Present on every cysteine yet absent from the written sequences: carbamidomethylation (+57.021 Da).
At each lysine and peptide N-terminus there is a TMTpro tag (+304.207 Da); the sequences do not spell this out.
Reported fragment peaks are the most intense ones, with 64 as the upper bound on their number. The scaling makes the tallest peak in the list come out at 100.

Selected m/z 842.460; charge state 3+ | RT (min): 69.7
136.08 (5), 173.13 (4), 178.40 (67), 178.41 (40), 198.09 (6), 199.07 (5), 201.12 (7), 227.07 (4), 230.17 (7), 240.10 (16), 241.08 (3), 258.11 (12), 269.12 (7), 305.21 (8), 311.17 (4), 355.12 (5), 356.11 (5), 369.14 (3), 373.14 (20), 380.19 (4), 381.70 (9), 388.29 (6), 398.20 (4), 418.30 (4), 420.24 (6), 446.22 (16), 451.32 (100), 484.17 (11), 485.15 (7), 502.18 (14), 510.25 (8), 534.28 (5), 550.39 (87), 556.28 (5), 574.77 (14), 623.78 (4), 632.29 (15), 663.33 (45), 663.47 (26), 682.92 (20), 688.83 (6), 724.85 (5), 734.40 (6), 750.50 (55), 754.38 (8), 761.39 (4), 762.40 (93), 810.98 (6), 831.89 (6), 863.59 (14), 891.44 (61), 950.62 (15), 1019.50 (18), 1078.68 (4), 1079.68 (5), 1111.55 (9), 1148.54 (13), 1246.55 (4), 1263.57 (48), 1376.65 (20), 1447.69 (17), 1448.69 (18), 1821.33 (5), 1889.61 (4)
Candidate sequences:
* DNEVEQEDLAQSLSLVK (high, 99%)
Mods: only the fixed ones; Formula: C96[13C]14H183N23[15N]4O39; Neutral mass: 2524.358 Da; Residues whose order the peaks leave open: none
Matched peaks: y1 451.32 | b4 762.40 | y2 550.39 | b5 891.44 | y4 750.50 | b8 1263.57 | b3 663.33 | y3 663.47 | int(QED) 373.14 | b9 1376.65 | b6 1019.50 | b10 isotope 1448.69 | b10 1447.69 | int(EQ-H2O) 240.10 | y6 950.62 | int(EQED) 502.18 | y5 863.59 | b7 1148.54 | int(EQ) 258.11 | intact tag 305.21 | int(SL) 201.12 | b1 420.24 | a4 734.40 | b2 534.28 | int(QED-H2O) 355.12 | y7 isotope 1079.68 | y7 1078.68 | int(SL-CO) 173.13 | b8-NH3 1246.55

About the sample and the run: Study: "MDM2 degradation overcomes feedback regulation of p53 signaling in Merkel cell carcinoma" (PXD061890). The sample is from Homo sapiens. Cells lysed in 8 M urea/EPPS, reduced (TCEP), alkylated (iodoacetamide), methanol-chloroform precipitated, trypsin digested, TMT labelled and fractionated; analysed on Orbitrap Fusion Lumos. Protease for the digest: trypsin. Acquired on Orbitrap Fusion Lumos with HCD.